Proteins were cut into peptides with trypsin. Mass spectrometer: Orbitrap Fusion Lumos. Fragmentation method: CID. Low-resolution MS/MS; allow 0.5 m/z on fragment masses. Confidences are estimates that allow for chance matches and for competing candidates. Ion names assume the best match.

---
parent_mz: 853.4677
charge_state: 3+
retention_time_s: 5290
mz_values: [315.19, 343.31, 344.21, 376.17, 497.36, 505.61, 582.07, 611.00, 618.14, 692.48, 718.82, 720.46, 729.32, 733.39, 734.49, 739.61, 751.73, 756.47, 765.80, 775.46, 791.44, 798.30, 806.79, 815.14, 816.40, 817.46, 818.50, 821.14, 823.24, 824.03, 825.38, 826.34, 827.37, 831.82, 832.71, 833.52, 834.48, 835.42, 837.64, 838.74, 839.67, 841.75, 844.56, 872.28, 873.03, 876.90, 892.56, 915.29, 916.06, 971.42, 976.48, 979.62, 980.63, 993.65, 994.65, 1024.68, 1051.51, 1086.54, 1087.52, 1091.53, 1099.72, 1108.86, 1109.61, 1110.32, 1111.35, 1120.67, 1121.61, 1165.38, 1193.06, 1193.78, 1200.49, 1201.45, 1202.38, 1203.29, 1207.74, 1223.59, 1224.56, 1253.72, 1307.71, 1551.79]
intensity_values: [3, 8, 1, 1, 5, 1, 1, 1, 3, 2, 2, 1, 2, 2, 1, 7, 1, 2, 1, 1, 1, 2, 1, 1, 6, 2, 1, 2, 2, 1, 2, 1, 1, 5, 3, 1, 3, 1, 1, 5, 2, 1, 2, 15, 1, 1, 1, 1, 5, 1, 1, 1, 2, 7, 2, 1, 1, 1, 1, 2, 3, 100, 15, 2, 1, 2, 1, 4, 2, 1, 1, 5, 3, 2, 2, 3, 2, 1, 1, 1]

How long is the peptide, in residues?
19 residues long.

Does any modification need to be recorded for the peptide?
Reportable modification: yes; a TMT 6/10/11-plex tag on the N-terminus, carbamidomethylation on C3 and a TMT 6/10/11-plex tag on K18.

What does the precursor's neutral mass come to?
The value is 2557.381 Da, the product of (m/z − 1.00728) and 3.

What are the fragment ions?
993.65 = y7, 497.36 = y7 2+, 1207.74 = y9, 872.28 = y14 2+, 1108.86 = y18 2+, 739.61 = y18 3+, 343.31 = b1, 816.40 = b5, 1099.72 = y18-H2O 2+, 817.46 = b5 iso1, 994.65 = y7 iso1

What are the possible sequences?
[+229.1629]-IPC[+57.0215]ESPPLEVVDTTASTK[+229.1629]R
Confidence: 0.99

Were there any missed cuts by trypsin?
missed=1; after K18.